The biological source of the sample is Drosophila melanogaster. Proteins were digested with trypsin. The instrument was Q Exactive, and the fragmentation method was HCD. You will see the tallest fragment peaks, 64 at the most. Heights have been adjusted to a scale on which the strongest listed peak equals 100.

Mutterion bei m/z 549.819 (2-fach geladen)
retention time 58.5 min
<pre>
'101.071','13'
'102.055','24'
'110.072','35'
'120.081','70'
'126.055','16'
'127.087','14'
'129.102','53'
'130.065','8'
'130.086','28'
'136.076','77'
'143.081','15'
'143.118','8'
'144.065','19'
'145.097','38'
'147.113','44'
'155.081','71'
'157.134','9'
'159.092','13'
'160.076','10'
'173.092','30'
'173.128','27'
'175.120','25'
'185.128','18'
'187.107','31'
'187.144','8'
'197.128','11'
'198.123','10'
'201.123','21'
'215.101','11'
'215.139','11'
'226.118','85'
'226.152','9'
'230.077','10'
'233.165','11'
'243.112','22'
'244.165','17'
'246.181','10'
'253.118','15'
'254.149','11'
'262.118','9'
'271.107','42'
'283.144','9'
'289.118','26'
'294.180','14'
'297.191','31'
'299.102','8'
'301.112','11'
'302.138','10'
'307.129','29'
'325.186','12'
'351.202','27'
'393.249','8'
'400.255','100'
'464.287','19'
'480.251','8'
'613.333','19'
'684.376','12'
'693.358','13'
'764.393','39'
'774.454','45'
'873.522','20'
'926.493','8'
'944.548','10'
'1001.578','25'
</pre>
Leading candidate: PGAVGGFLPGVK
Reliability: 99%
PTMs: none
Chemical formula: C52H83N13O13
Monoisotopic mass: 1097.6233 Da
Intensity explained: 43%
Cleavages seen: 7 of 11
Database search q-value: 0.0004
From protein: RNA-splicing ligase RtcB homolog (RtcB, Q9VIW7)
Neutral mass: 1097.623 Da
Assigned peaks:
120.081 immonium F
127.087 a2
129.102 y1-H2O
130.086 y1-NH3
147.113 y1
155.081 b2
198.123 a3
226.118 b3
246.181 y2
254.149 internal PGV
262.118 internal GGF
297.191 a4
325.186 b4
400.255 y4
774.454 y8
873.522 y9
944.548 y10
1001.578 y11